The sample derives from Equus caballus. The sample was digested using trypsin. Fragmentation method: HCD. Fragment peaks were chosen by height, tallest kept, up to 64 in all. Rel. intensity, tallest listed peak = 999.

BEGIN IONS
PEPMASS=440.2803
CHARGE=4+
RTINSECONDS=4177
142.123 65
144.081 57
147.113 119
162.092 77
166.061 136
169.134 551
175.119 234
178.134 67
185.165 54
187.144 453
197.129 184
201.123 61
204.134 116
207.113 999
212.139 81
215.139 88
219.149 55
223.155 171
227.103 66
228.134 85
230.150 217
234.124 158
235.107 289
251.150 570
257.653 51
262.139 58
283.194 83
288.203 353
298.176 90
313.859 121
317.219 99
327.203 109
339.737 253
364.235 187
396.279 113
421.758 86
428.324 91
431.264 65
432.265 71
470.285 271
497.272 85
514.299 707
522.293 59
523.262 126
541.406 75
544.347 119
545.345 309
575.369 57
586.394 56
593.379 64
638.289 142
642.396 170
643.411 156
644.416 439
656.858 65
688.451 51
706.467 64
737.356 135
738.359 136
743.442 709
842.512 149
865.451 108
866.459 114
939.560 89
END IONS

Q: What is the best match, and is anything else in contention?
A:
- LHIKTLLPVTKPEIR, very high

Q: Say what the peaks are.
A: 175.119 -> y1, 288.203 -> y2, 514.299 -> y4, 257.653 -> y4^2, 642.396 -> y5, 743.442 -> y6, 842.512 -> y7, 421.758 -> y7^2, 939.560 -> y8, 470.285 -> y8^2, 313.859 -> y8^3, 251.150 -> b2, 364.235 -> b3, 593.379 -> b5, 706.467 -> b6, 497.272 -> y4-17, 575.369 -> b5-18, 688.451 -> b6-18, 223.155 -> a2, 298.176 -> internal-PVT, 327.203 -> internal-TKP
Likely also present: SFVLNLGK (2+, m/z 439.26): 147.113 -> y1, 204.134 -> y2, 235.107 -> b2, 317.219 -> y3, 431.264 -> y4, 544.347 -> y5, 643.411 -> y6